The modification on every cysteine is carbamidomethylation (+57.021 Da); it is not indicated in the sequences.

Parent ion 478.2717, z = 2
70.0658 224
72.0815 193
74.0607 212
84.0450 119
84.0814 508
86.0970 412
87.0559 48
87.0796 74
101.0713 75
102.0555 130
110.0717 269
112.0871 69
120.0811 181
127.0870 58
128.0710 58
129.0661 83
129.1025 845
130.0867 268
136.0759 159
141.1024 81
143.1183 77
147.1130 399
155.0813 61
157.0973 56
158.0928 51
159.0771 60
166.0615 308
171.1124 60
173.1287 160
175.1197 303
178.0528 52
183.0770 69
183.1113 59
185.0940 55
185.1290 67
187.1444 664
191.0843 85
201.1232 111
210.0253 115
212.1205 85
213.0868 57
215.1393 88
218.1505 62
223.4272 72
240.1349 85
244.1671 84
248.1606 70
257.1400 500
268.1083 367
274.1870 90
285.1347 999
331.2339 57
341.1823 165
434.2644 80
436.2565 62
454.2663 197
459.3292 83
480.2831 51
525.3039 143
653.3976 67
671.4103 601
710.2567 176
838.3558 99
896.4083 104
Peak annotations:
* 147.11 = y1
* 218.15 = y2
* 331.23 = y3
* 459.33 = y4
* 671.41 = y6
* 285.13 = b2
* 129.10 = y1-H2O
* 130.09 = y1-NH3
* 201.12 = y2-NH3
* 653.40 = y6-H2O
* 257.14 = a2
* 341.18 = internal PDK
* 454.27 = internal PDKL
* 525.30 = internal PDKLA
* 70.07 = immonium P
* 84.08 = immonium K-NH3
* 86.10 = immonium L/I
* 110.07 = immonium H
* 120.08 = immonium F
Sequence: FHPDKLAK
Confidence: near certain, 98%
Other contenders: nothing close
Molecular formula: C45H70N12O11; Calculated monoisotopic mass: 954.5287 Da; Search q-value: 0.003; From protein: Protein translocation protein SEC63 (SEC63, P14906); Location: 152-159; Protein's organism: Saccharomyces cerevisiae; Residues the ladder does not order: F1-H2, P3-D4

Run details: Species in the dataset: Chlamydomonas reinhardtii and Saccharomyces cerevisiae. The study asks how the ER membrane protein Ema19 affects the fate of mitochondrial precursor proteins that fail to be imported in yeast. Conditions of this sample: material: cell lysate; medium: full medium with 2% glucose; extract: GFP-Trap co-immunoprecipitation, on-bead tryptic digest. For digestion, trypsin was used. Source instrument: Q Exactive HF. Charge deconvolution was applied to those fragments whose charge was readable.